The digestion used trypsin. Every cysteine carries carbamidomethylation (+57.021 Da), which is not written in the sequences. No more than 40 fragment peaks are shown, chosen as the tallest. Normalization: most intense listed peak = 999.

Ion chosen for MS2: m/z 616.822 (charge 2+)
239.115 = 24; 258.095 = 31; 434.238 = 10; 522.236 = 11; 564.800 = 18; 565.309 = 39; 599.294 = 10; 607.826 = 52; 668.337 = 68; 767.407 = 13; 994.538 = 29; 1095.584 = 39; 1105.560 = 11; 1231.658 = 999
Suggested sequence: HTNLVPHGTEK
Posterior probability: 90%
Formula: C53H85N17O17 | Bonds covered: 4 of 10 | Precursor neutral mass: 1231.629 Da
Annotated peaks: 239.115 -> b2, 565.309 -> b5, 607.826 -> precursor-H2O^2, 668.337 -> y6, 767.407 -> y7, 994.538 -> y9, 1095.584 -> y10